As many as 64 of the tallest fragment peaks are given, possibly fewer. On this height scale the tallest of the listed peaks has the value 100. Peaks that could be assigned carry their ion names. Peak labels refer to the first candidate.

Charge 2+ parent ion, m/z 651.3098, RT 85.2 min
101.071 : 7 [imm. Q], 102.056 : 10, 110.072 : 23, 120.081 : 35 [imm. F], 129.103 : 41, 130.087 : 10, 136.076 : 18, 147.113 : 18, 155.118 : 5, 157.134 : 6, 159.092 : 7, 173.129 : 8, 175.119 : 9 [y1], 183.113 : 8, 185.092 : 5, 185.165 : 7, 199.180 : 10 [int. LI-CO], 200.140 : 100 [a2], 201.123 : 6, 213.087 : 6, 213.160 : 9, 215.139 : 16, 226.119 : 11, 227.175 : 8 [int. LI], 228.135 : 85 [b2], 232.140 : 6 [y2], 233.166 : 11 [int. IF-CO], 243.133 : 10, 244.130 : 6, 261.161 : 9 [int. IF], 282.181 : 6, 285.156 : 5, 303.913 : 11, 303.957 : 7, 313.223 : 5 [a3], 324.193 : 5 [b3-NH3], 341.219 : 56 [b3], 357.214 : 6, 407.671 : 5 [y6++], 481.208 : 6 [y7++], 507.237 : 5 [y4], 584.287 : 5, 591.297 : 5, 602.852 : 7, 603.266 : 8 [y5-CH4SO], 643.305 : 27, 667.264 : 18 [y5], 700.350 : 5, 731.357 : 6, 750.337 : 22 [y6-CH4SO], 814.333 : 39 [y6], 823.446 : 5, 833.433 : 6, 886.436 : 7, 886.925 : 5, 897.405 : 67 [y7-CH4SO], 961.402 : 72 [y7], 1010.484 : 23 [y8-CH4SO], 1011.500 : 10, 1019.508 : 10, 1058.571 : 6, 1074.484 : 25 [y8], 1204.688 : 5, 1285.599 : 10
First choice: NLIFFC[+57.0215]QM[+15.9949]GR - 99%
Modifications: carbamidomethylation on C6 and oxidation on M8
Molecular formula: C57H88N16O15S2
Bond coverage: 7 of 9
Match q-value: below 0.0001
Organism: Mus musculus
Measured neutral mass: 1300.605 Da
Residues the ladder does not order: N1-L2, Q7-M8

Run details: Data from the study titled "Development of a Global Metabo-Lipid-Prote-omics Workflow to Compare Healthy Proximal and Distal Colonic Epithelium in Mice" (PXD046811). The sample material stems from Mus musculus. Conditions of this sample: genotype: wild type; health: healthy. Protease: trypsin. Spectra from Q Exactive HF-X, fragmentation method HCD.